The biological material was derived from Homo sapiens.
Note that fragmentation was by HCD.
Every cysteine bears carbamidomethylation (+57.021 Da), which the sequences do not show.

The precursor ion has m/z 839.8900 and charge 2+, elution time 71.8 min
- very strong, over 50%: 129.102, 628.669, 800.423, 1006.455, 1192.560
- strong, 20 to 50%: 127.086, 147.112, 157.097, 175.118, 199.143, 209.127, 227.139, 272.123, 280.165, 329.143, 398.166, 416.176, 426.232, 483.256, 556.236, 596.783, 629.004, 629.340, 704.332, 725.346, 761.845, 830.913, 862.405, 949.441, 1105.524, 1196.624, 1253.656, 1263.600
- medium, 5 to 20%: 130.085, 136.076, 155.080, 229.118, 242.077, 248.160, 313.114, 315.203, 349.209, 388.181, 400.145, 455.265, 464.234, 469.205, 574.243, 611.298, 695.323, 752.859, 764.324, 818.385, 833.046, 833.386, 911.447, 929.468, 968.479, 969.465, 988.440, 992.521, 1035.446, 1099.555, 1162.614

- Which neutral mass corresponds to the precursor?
  It comes to 1677.765 Da, via (m/z − 1.00728) × 2.

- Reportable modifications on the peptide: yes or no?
  Yes - carbamylation on the N-terminus.

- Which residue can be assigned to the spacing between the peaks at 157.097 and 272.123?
  A gap of 115.026 fits aspartate (D), residue mass 115.027.

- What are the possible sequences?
  [Carbamyl]-LDGSASVGSHNFDTTK
Estimated probability: 0.99

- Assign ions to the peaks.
  129.102 is a1, 130.085 is y1-NH3, 147.112 is y1, 157.097 is b1, 248.160 is y2, 272.123 is b2, 329.143 is b3, 349.209 is y3, 388.181 is a4, 398.166 is b4-H2O, 416.176 is b4, 464.234 is y4, 469.205 is b5-H2O, 556.236 is b6-H2O, 574.243 is b6, 596.783 is y11 2+, 611.298 is y5, 695.323 is y14-H2O 2+, 704.332 is y14 2+, 725.346 is y6, 761.845 is y15 2+, 862.405 is y7, 949.441 is y8, 988.440 is y9-H2O, 1006.455 is y9, 1105.524 is y10, 1192.560 is y11, 1263.600 is y12